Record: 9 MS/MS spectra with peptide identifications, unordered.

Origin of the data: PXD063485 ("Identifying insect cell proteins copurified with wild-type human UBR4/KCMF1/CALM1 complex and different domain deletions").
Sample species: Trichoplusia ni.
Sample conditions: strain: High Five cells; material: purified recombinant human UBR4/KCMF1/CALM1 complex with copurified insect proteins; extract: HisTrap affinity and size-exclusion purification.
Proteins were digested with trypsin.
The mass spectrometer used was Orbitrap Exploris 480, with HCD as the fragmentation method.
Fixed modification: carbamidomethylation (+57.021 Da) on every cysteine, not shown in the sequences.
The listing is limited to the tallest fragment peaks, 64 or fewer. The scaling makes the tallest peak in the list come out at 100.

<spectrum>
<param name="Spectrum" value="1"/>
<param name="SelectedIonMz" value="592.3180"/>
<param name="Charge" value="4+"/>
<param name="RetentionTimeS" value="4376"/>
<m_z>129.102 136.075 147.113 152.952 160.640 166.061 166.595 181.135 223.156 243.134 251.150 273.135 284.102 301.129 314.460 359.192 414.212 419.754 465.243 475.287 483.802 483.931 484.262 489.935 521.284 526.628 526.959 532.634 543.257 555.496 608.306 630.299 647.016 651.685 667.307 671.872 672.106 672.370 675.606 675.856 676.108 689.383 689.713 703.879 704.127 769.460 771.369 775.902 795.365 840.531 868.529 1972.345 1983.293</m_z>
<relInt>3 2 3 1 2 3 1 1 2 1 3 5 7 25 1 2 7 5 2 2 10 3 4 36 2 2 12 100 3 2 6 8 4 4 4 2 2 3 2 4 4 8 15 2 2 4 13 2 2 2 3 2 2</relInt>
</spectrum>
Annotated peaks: 147.113 y1 +K, 483.802 y8++, 671.872 y11++ +FND, 532.634 y13+++ +PR, 651.685 y16+++ +ELD, 689.383 y17+++ +I, 301.129 b2 +YH, 414.212 b3 +I, 543.257 b4 +E, 771.369 b6 +LD, 129.102 y1-H2O, 475.287 y8-NH3++, 273.135 a2, 223.156 internal HI-CO, 243.134 internal IE, 251.150 internal HI, 630.299 internal PRFND, 136.075 Y immonium, 672.370 y11++ iso1, 689.713 y17+++ iso1
Top hit: YHIELDPRFNDILGRHSRK
Confidence in the match: high
Modified residues: none | Calculated mass: 2365.2403 Da

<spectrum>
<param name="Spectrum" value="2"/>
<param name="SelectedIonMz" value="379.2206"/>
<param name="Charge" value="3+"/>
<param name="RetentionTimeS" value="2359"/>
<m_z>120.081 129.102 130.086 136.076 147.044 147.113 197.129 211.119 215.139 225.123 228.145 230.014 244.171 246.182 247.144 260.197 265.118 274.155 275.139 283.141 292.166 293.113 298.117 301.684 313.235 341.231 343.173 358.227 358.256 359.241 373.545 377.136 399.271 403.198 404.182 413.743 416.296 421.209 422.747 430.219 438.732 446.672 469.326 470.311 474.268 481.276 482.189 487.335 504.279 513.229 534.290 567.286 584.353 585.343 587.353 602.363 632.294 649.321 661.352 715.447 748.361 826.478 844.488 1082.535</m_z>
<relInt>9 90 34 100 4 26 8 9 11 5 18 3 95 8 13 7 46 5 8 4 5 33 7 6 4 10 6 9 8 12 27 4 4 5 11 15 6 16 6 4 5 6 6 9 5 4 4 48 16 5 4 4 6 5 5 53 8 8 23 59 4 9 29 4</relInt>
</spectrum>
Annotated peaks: 147.113 y1 +K, 260.197 y2 +L, 416.296 y3 +R, 487.335 y4 +A, 244.171 y4++, 602.363 y5 +D, 301.684 y5++, 715.447 y6 +L, 358.227 y6++, 844.488 y7 +E, 422.747 y7++, 504.279 y8++ +Y, 292.166 b2 +KY, 421.209 b3 +E, 534.290 b4 +L, 649.321 b5 +D, 438.732 b7++ +AR, 129.102 y1-H2O, 130.086 y1-NH3, 399.271 y3-NH3, 469.326 y4-H2O, 470.311 y4-NH3, 584.353 y5-H2O, 826.478 y7-H2O, 413.743 y7-H2O++, 274.155 b2-H2O, 275.139 b2-NH3, 403.198 b3-H2O, 404.182 b3-NH3, 632.294 b5-NH3, 430.219 b7-NH3++, 373.545 parent-NH3+++, 228.145 internal AR, 265.118 internal YE-CO, 293.113 internal YE, 341.231 internal ARL, 343.173 internal DAR, 136.076 Y immonium
Top hit: KYELDARLK
Confidence in the match: very high
Modified residues: none | Calculated mass: 1134.6397 Da

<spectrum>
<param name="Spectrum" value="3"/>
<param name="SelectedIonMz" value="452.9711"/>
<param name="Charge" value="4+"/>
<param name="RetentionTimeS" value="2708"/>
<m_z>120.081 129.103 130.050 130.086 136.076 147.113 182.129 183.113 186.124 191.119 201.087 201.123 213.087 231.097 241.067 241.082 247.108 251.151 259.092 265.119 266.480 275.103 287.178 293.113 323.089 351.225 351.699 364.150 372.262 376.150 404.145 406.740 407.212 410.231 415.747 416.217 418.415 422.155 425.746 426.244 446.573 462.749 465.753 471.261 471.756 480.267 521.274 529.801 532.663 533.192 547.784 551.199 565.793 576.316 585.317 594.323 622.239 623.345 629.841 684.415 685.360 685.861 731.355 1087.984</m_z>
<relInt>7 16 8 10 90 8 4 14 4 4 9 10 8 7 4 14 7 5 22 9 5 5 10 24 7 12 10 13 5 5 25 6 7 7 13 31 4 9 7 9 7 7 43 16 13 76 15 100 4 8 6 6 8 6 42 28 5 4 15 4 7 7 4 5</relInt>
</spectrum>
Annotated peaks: 147.113 y1 +K, 351.225 y5++, 415.747 y6++ +E, 480.267 y7++ +E, 529.801 y8++ +V, 594.323 y9++ +E, 629.841 y10++ +A, 259.092 b2 +EE, 422.155 b3 +Y, 551.199 b4 +E, 622.239 b5 +A, 129.103 y1-H2O, 130.086 y1-NH3, 684.415 y5-NH3, 406.740 y6-H2O++, 471.261 y7-H2O++, 471.756 y7-NH3++, 585.317 y9-H2O++, 685.360 y11-H2O++, 241.082 b2-H2O, 404.145 b3-H2O, 533.192 b4-H2O, 231.097 a2, 201.087 internal EA, 265.119 internal EY-CO, 275.103 internal EY-H2O, 293.113 internal EY, 364.150 internal YEA, 136.076 Y immonium, 685.861 y11-H2O++ iso1
Top hit: EEYEAEVEEERLRK
Confidence in the match: very high
Modified residues: none | Calculated mass: 1807.8588 Da

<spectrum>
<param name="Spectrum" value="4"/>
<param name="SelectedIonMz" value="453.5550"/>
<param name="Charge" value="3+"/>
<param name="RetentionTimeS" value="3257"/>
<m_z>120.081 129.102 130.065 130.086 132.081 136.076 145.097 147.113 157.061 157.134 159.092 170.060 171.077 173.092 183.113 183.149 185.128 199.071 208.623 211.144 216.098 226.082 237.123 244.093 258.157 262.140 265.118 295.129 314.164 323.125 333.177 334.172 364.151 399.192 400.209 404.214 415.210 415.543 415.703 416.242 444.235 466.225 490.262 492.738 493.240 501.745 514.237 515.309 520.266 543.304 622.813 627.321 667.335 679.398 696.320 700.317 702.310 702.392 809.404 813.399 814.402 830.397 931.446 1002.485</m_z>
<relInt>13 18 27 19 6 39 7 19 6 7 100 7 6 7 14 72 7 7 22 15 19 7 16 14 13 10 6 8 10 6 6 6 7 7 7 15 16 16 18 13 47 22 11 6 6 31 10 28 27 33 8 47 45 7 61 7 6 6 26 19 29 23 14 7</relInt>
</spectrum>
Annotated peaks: 147.113 y1 +K, 520.266 y4 +GRC, 667.335 y5 +F, 334.172 y5++, 830.397 y6 +Y, 415.703 y6++, 931.446 y7 +T, 466.225 y7++, 1002.485 y8 +A, 501.745 y8++, 622.813 y10++ +EI, 415.543 y10+++, 244.093 b2 +NE, 129.102 y1-H2O, 130.086 y1-NH3, 492.738 y8-H2O++, 226.082 b2-H2O, 216.098 a2, 120.081 F immonium, 136.076 Y immonium, 493.240 y8-H2O++ iso1
Top hit: NEIATYFGRCK
Confidence in the match: very high
Modified residues: only the fixed ones | Calculated mass: 1357.6449 Da

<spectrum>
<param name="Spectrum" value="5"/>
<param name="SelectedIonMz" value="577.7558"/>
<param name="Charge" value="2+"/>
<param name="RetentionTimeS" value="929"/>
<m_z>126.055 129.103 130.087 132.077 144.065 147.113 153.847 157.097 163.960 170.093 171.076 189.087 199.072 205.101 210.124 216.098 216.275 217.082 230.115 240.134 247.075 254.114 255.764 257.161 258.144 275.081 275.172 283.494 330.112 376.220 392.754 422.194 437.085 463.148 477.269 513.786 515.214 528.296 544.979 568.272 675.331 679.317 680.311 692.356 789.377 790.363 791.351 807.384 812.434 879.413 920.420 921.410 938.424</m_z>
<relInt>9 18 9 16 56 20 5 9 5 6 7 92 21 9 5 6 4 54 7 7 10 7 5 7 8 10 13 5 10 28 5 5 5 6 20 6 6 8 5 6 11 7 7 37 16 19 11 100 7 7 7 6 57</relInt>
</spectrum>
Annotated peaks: 147.113 y1 +K, 275.172 y2 +Q, 376.220 y3 +T, 477.269 y4 +T, 692.356 y6 +NT, 807.384 y7 +D, 938.424 y8 +M, 217.082 b2 +DT, 463.148 b4 +MD, 129.103 y1-H2O, 130.087 y1-NH3, 257.161 y2-H2O, 258.144 y2-NH3, 675.331 y6-NH3, 789.377 y7-H2O, 790.363 y7-NH3, 920.420 y8-H2O, 199.072 b2-H2O, 330.112 b3-H2O, 189.087 a2, 216.098 internal NT, 230.115 internal TQ, 247.075 internal MD
Top hit: DTMDNTTTQK
Confidence in the match: very high
Modified residues: none | Calculated mass: 1153.4921 Da

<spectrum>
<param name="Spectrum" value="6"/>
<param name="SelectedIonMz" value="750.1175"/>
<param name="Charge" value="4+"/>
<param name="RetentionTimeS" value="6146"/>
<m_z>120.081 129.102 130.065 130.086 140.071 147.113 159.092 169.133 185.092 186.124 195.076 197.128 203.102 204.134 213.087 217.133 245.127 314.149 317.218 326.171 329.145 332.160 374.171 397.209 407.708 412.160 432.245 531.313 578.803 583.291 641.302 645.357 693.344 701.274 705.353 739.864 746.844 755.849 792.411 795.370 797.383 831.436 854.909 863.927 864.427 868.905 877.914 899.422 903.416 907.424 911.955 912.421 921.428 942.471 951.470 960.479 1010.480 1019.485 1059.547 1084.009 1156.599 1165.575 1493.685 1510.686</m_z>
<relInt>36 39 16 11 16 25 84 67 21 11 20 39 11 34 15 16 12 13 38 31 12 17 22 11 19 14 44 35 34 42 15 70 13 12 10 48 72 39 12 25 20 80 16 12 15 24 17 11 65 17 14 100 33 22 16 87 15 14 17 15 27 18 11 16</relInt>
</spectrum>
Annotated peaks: 147.113 y1 +K, 204.134 y2 +G, 317.218 y3 +L, 432.245 y4 +D, 531.313 y5 +V, 645.357 y6 +N, 831.436 y7 +W, 960.479 y8 +E, 1059.547 y9 +V, 1156.599 y10 +P, 578.803 y10++, 1510.686 b13, 755.849 b13++, 877.914 b15++ +PF, 921.428 b16++ +S, 1019.485 b18++ +PV, 1084.009 b19++ +E, 129.102 y1-H2O, 130.086 y1-NH3, 186.124 y2-H2O, 407.708 y7-NH3++, 942.471 y8-H2O, 213.087 b2-H2O, 701.274 b6-H2O, 899.422 b8-H2O, 746.844 b13-H2O++, 795.370 b14-H2O++, 868.905 b15-H2O++, 912.421 b16-H2O++, 1010.480 b18-H2O++, 203.102 a2, 169.133 internal PV-CO, 185.092 internal SP, 197.128 internal PV, 217.133 internal PF-CO, 245.127 internal PF, 314.149 internal PFS-H2O, 326.171 internal PVE, 329.145 internal NVD, 332.160 internal PFS, 374.171 internal PFE, 120.081 F immonium, 159.092 W immonium
Top hit: ETDPFEVVHRGQDPFSPVEWNVDLGK
Confidence in the match: high
Modified residues: none | Calculated mass: 2996.4305 Da

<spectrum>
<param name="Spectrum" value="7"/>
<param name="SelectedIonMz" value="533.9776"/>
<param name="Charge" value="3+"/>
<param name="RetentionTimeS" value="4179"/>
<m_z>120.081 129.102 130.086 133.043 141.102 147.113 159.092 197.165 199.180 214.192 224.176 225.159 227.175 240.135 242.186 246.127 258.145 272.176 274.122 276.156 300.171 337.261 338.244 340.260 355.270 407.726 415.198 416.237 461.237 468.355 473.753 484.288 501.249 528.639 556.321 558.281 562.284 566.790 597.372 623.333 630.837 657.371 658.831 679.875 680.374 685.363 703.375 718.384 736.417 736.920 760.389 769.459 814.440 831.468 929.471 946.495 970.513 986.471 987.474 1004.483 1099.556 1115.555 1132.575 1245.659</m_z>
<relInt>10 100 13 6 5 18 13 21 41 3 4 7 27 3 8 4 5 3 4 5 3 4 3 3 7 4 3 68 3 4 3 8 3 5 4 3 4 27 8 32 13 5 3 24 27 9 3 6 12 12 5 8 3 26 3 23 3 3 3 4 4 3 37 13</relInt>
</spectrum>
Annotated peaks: 147.113 y1 +K, 276.156 y2 +E, 461.237 y4 +GQ, 562.284 y5 +T, 718.384 y6 +R, 831.468 y7 +I, 416.237 y7++, 946.495 y8 +D, 473.753 y8++, 1132.575 y9 +W, 566.790 y9++, 1245.659 y10 +I, 623.333 y10++, 679.875 y11++ +I, 736.417 y12++ +L, 242.186 b2 +KL, 355.270 b3 +I, 468.355 b4 +I, 769.459 b6 +WD, 129.102 y1-H2O, 130.086 y1-NH3, 258.145 y2-H2O, 814.440 y7-NH3, 407.726 y7-NH3++, 929.471 y8-NH3, 1115.555 y9-NH3, 558.281 y9-NH3++, 224.176 b2-H2O, 225.159 b2-NH3, 337.261 b3-H2O, 338.244 b3-NH3, 214.192 a2, 199.180 internal LI-CO, 227.175 internal LI, 272.176 internal IW-CO, 300.171 internal IW, 340.260 internal LII, 415.198 internal IWD, 159.092 W immonium, 680.374 y11++ iso1, 736.920 y12++ iso1
Top hit: KLIIWDIRTGQEK
Confidence in the match: very high
Modified residues: none | Calculated mass: 1598.9144 Da

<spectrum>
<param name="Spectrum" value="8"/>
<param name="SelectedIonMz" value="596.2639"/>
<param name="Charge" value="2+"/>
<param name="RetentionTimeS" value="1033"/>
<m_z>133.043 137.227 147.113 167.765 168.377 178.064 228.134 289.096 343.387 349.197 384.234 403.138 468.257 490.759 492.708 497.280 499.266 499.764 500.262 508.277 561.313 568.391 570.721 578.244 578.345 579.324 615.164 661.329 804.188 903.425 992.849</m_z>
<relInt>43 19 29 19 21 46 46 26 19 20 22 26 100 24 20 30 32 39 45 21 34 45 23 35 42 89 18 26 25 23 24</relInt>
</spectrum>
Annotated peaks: 147.113 y1 +K, 661.329 y5, 903.425 y7 +NQ, 289.096 b2 +CQ, 403.138 b3 +N, 133.043 a1
Top hit: CQNQFETHK
Confidence in the match: high
Modified residues: only the fixed ones | Calculated mass: 1190.5139 Da

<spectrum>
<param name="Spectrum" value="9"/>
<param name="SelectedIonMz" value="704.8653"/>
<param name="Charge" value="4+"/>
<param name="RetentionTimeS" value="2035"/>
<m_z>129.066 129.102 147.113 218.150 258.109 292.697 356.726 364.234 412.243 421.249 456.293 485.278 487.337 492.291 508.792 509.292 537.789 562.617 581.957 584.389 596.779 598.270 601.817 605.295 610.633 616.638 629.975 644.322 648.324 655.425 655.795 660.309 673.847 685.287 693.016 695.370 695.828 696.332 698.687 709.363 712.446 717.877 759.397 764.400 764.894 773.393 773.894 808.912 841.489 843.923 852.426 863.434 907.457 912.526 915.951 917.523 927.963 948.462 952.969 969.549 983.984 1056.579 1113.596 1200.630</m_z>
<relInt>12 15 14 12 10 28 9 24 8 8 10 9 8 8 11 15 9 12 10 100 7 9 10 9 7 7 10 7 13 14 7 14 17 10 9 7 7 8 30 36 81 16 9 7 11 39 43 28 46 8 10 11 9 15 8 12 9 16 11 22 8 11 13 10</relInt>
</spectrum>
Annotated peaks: 147.113 y1 +K, 487.337 y4 +ALR, 584.389 y5 +P, 292.697 y5++, 655.425 y6 +A, 712.446 y7 +G, 356.726 y7++, 841.489 y8 +E, 421.249 y8++, 912.526 y9 +A, 969.549 y10 +G, 485.278 y10++, 1056.579 y11 +S, 1113.596 y12 +G, 1200.630 y13 +S, 764.400 y17++, 907.457 y20++ +AQS, 648.324 y27++++, 364.234 b3 +ILH, 492.291 b4 +Q, 537.789 b10++, 601.817 b11++ +Q, 673.847 b13++ +SG, 709.363 b14++ +A, 773.393 b15++ +Q, 808.912 b16++ +A, 852.426 b17++ +S, 616.638 b19+++ +GS, 952.969 b20++ +G, 129.102 y1-H2O, 412.243 y8-H2O++, 863.434 y19-NH3++, 129.066 internal GA, 258.109 internal GAE, 773.894 b15++ iso1
Top hit: ILHQTATTHAQSGAQASGSGAEGAPALRK
Confidence in the match: very high
Modified residues: none | Calculated mass: 2815.4325 Da